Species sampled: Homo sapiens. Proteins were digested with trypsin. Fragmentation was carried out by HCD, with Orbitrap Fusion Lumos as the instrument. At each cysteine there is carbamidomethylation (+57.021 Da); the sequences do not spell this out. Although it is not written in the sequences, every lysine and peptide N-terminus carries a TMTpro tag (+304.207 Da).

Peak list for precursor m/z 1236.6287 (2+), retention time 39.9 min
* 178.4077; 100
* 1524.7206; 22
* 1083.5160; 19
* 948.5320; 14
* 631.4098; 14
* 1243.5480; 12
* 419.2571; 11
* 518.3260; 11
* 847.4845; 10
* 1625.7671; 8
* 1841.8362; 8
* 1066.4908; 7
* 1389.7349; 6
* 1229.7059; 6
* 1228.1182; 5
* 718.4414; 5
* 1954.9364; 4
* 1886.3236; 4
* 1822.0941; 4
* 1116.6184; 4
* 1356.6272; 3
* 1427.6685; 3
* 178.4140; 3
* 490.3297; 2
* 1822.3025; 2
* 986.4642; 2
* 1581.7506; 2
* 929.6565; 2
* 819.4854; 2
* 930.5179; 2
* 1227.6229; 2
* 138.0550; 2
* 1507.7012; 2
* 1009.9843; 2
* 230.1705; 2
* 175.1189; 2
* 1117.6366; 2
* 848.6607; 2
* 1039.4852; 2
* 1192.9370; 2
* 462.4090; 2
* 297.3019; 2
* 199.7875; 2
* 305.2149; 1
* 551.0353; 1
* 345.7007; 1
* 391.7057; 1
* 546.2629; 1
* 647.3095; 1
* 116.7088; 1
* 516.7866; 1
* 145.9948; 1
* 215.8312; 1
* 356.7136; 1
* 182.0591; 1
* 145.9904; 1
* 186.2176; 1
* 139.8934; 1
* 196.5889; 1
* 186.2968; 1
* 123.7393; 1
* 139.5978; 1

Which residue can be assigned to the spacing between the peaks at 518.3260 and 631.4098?
The gap comes to 113.0838. The residue that fits is leucine or isoleucine (L/I), residue mass 113.0841.

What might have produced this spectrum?
NVLSETPAICPPQNTENQR, 0.99

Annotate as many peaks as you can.
175.12 y1
305.21 cleaved tag
419.26 b1
490.33 a2
518.33 b2
546.26 y4
631.41 b3
647.31 y5
718.44 b4
819.49 a5
847.48 b5
930.52 b6-H2O
948.53 b6
986.46 y8
1066.49 y9-NH3
1083.52 y9
1116.62 b8
1227.62 p-H2O++
1228.12 p-NH3++
1229.71 b9
1243.55 y10
1356.63 y11
1389.73 b10
1427.67 y12
1507.70 y13-NH3
1524.72 y13
1625.77 y14
1841.84 y16
1954.94 y17

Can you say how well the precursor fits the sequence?
Taking 1236.6272 as the calculated m/z, the error equals +1.2 ppm.

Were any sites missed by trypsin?
Zero.

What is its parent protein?
WD repeat and HMG-box DNA-binding protein 1 (WDHD1, O75717), residues 999 to 1017.